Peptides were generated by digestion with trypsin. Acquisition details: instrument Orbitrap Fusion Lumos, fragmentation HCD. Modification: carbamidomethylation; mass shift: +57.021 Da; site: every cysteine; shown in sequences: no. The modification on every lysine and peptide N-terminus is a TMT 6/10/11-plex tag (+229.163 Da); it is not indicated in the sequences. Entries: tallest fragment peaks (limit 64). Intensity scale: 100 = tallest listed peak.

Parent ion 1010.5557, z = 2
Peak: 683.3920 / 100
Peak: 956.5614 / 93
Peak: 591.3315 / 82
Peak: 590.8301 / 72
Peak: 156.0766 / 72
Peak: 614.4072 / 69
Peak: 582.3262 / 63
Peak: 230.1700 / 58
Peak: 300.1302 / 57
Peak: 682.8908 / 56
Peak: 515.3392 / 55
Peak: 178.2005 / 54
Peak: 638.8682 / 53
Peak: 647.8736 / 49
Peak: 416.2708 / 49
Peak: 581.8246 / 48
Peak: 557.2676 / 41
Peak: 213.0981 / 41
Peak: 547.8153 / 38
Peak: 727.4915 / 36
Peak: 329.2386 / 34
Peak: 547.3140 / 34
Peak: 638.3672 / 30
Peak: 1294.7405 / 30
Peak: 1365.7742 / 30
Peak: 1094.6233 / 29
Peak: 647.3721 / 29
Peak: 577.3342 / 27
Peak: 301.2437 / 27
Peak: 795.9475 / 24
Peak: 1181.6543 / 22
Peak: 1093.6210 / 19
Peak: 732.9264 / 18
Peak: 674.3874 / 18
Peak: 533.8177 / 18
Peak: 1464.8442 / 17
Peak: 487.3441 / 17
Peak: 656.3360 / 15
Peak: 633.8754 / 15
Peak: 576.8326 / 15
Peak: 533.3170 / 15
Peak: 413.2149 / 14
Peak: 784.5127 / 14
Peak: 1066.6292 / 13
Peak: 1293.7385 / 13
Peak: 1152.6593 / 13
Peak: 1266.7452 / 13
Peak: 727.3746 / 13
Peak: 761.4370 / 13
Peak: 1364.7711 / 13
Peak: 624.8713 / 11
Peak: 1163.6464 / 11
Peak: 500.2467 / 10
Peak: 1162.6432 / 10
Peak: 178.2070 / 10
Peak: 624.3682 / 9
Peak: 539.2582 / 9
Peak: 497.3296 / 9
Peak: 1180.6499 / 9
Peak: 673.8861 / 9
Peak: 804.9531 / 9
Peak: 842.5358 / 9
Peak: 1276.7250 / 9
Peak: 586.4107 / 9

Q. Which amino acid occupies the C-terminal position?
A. The residue is histidine (H).

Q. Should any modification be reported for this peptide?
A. None to report.

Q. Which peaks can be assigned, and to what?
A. 156.0766 (y(1) +H) | 213.0981 (y(2) +G) | 300.1302 (y(3) +S) | 413.2149 (y(4) +I) | 500.2467 (y(5) +S) | 557.2676 (y(6) +G) | 656.3360 (y(7) +V) | 727.3746 (y(8) +A) | 329.2386 (b(1) +V) | 416.2708 (b(2) +S) | 515.3392 (b(3) +V) | 614.4072 (b(4) +V) | 727.4915 (b(5) +L) | 784.5127 (b(6) +G) | 956.5614 (b(8) +GD) | 1093.6210 (b(9) +H) | 547.3140 (b(9)(2+)) | 1180.6499 (b(10) +S) | 590.8301 (b(10)(2+)) | 1293.7385 (b(11) +L) | 647.3721 (b(11)(2+)) | 1364.7711 (b(12) +A) | 682.8908 (b(12)(2+)) | 539.2582 (y(6)-18) | 497.3296 (b(3)-18) | 1162.6432 (b(10)-18) | 581.8246 (b(10)-18(2+)) | 638.3672 (b(11)-18(2+)) | 673.8861 (b(12)-18(2+)) | 301.2437 (a(1)) | 487.3441 (a(3)) | 586.4107 (a(4)) | 1152.6593 (a(10)) | 230.1700 (cleaved tag) | 547.8153 (b(9)(2+)+i) | 582.3262 (b(10)-18(2+)+i) | 591.3315 (b(10)(2+)+i) | 1163.6464 (b(10)-18+i)

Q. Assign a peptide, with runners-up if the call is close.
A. VSVVLGGDHSLAVGSISGH (secure, 99%)